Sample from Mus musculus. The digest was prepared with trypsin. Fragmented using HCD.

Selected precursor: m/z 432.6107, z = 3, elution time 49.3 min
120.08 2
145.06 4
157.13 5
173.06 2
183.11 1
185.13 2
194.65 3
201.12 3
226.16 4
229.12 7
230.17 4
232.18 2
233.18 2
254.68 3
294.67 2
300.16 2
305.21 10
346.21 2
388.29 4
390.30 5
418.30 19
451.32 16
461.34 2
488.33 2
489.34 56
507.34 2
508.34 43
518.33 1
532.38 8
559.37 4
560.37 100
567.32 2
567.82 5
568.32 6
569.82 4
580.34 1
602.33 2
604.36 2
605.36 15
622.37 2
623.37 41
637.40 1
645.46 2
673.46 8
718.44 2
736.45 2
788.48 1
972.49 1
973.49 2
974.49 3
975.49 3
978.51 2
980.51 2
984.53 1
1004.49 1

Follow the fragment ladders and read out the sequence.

The precursor sits at m/z 432.6107 with charge 3+, so the neutral mass is 1294.810 Da.

Starting from water plus a proton (19.018), the y series reads from the C-terminus:
y1 451.32: +432.30 = K(+304.21)
y2 508.34: +57.02 = G
y3 623.37: +115.03 = perhaps D
y4 736.45: +113.08 = L/I
Beyond the last y ion, up to the whole peptide (MH+): 559.37 = a gap that may be R + V, after taking off the terminal +304.21 (this step gives no order)

We read the b series from the N-terminus, starting from a proton (1.007):
b1 418.30: +417.29 = L/I with the terminal +304.21
b2 489.34: +71.04 = A
b3 560.37: +71.03 = A
b4 673.46: +113.09 = L/I
b5 788.48: +115.02 = perhaps D
Spacing between the final b ion and MH+ minus water: 489.33 = a gap that may be G + K(+304.21) (this step gives no order)

Partial sequence: (tmtpro)-LAAL{115.02}GK(tmtpro). Leu and Ile weigh the same, so both are written L.

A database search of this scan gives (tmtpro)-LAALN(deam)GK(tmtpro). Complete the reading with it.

115.02 Da is N(deam), whose residues add up to 115.027.
Whole peptide: calculated 1294.811 Da, measured 1294.810.

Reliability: near certain
Assigned peaks:
b3+	560.37
b2+	489.34
y2+	508.34
y3+	623.37
b1+	418.30
y1+	451.32
y3-H2O+	605.36
whole tag	305.21
a3+	532.38
b4+	673.46
internal LN(deam)	229.12
internal AL-CO	157.13
a1+	390.30
y1++	226.16
internal N(deam)G-CO	145.06
internal LN(deam)-CO	201.12
y2++	254.68
internal AL	185.13
a2+	461.34
internal N(deam)G	173.06
y4+	736.45
internal ALN(deam)	300.16
a4+	645.46
y4-H2O+	718.44
b5+	788.48